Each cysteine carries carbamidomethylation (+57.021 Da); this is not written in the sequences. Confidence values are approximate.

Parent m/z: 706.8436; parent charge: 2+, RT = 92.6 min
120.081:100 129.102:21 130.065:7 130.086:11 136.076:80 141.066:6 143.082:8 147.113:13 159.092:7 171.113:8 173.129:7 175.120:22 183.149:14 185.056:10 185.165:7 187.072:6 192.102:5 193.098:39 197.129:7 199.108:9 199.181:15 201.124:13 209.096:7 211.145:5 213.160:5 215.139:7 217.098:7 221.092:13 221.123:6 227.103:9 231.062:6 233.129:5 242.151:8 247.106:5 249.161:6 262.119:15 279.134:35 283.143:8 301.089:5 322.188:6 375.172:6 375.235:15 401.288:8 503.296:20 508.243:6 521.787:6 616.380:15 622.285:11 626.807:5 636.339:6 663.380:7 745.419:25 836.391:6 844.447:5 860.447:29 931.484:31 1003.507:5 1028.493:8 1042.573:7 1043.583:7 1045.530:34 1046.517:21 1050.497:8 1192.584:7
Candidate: GYFNADELQSLR
How sure: 0.99
Molecular formula: C62H93N17O21; Calculated mass: 1411.6732 Da; Bonds covered: 9 of 11; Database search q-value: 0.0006; Stretches of unproven order: G1-Y2, S10-L11
Annotated peaks:
- imm F, 120.081
- imm Y, 136.076
- int. SL-28, 173.129
- y1, 175.120
- int. AD, 187.072
- a2, 193.098
- int. SL, 201.124
- b2, 221.092
- int. LQ, 242.151
- int. FN, 262.119
- y3, 375.235
- y4, 503.296
- y5, 616.380
- y6, 745.419
- y7, 860.447
- y8, 931.484
- y9-17, 1028.493
- y9, 1045.530
- y10, 1192.584

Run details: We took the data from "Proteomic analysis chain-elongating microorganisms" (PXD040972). A chain-elongating enrichment culture dominated by Clostridium kluyveri was grown in batch bioreactors with ethanol as the only substrate (or with added acetate or butyrate) to test whether the catabolic stoichiometry shifts, for example to direct ethanol-to-hexanoate conversion. Whole-cell shotgun proteomics compared biomass from the inoculum with samples taken at the start of later metabolic phases of the ethanol-only batch, each injected in technical replicate. Enzymatic digestion was performed using trypsin. Instrument and fragmentation method: Q Exactive, HCD.